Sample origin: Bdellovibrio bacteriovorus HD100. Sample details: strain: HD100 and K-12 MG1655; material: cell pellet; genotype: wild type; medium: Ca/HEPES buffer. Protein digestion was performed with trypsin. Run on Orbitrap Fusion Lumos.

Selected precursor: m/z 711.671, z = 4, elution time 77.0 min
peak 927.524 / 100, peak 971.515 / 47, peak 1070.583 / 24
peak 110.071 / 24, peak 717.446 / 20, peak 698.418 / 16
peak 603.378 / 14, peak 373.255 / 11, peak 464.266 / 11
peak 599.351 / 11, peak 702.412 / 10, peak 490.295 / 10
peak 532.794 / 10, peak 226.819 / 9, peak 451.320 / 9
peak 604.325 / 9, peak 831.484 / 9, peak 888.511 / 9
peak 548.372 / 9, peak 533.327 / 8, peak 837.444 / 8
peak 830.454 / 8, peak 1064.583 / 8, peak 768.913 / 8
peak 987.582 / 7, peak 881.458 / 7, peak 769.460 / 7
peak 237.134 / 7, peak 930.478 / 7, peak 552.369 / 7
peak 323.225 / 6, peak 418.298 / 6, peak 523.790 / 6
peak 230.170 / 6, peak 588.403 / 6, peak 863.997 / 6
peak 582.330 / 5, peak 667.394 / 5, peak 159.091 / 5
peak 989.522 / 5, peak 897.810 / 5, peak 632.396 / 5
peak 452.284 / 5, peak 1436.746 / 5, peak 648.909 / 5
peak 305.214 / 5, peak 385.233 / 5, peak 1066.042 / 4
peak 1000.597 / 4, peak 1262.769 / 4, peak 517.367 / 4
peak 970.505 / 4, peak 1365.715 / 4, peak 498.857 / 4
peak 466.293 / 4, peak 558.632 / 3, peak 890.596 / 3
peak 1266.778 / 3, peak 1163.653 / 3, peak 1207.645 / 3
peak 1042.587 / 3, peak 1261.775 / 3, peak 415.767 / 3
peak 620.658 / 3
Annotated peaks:
451.320 → y1 +K[+304.2071]
498.857 → y3^2+ +K[+304.2071]L
648.909 → y6^2+ +NAD
863.997 → y10^2+
418.298 → b1 +[+304.2071]-L
517.367 → b2 +V
588.403 → b3 +A
717.446 → b4 +E
1000.597 → b7-H2O
305.214 → tag ion
Sequence: [+304.2071]-LVAEITSVSSQQNADK[+304.2071]LK[+304.2071]
Reliability: highly likely, 90%
Explained intensity: 12%
From protein: Lipoprotein (Bd0415, Q6MQP5)
Location: 164-181
Neutral mass: 2842.655 Da
Likely also present: [+304.2071]-FFVASDVHPQTLDVVR, 3+, precursor 712.06. Ions: y3 373.255, b2 599.351, b3 698.418, y6 702.412, b4 769.460, y8 927.524, b6 971.515, y9 1064.583, b7 1070.583, y10 1163.653, b8 1207.645, y12 1365.715, y13 1436.746